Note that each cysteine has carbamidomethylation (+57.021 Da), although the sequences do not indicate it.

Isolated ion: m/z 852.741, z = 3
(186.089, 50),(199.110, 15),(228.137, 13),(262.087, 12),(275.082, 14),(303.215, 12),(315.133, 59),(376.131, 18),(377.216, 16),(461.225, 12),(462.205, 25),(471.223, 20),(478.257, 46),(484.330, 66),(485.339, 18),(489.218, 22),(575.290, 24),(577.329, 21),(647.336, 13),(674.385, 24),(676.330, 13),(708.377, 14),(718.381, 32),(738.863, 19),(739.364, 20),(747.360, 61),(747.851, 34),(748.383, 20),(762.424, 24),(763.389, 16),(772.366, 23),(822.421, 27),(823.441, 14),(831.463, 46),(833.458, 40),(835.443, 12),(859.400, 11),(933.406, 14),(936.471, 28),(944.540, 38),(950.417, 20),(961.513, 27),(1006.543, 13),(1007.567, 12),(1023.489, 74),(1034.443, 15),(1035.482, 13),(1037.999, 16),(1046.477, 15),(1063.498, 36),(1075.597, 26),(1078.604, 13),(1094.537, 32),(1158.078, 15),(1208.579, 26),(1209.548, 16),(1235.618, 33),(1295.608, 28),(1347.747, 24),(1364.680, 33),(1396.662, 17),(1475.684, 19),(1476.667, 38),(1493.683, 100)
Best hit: NAEFLTCNIPTSNASNNMVTTEK
Probability correct: 99%
Alternative assignments: n/a
Mods: only the fixed ones
Theoretical neutral mass: 2555.1632 Da
Backbone bonds with an ion: 18 of 22
Protein's organism: Homo sapiens
Precursor neutral mass: 2555.201 Da
Peak assignments: 186.09 -> b2 | 199.11 -> int(PT) | 228.14 -> int(NI) | 262.09 -> int(TC) | 275.08 -> int(CN) | 315.13 -> b3 | 376.13 -> int(TCN) | 377.22 -> y3 | 461.23 -> y4-NH3 | 462.21 -> b4 | 471.22 -> int(PTSNA) | 478.26 -> y4 | 489.22 -> int(LTCN) | 575.29 -> b5 | 577.33 -> y5 | 676.33 -> b6 | 708.38 -> y6 | 747.36 -> y14++ | 822.42 -> y7 | 933.41 -> b8-NH3 | 936.47 -> y8 | 950.42 -> b8 | 1023.49 -> y9 | 1046.48 -> b9-NH3 | 1063.50 -> b9 | 1094.54 -> y10 | 1208.58 -> y11 | 1295.61 -> y12 | 1396.66 -> y13 | 1475.68 -> y14-H2O | 1476.67 -> y14-NH3 | 1493.68 -> y14

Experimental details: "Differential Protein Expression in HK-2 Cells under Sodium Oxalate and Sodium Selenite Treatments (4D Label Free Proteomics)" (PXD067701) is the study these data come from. Biological source: Homo sapiens. Protease used: trypsin. Acquisition details: instrument Q Exactive, fragmentation HCD.